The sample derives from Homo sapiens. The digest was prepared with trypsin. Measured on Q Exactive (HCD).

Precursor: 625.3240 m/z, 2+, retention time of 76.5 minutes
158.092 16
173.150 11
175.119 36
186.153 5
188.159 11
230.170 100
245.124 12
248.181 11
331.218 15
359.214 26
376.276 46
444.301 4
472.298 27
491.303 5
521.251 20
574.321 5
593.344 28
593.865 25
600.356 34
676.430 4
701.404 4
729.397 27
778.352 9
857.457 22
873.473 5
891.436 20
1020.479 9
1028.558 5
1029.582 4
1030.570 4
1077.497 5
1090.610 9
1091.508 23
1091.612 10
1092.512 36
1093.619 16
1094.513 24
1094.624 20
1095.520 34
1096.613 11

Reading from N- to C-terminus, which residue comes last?
Arginine [R].

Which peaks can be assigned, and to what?
158.092 y1-NH3, 175.119 y1, 230.170 tag ion, 245.124 y2-NH3, 331.218 a1, 359.214 b1, 444.301 a2, 472.298 b2, 521.251 y4, 600.356 b3, 701.404 a4, 729.397 b4, 778.352 y6, 857.457 b5, 891.436 y7

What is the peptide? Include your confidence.
(+229.16)-ELQEQMSR (confidence 99%)

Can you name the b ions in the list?
b1, b2, b3, b4 and b5.

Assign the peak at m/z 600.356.
The ion at m/z 600.356 is b3, corresponding to the first 3 residues (ELQ), charge 1+.

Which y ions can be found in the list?
y1, y4, y6 and y7.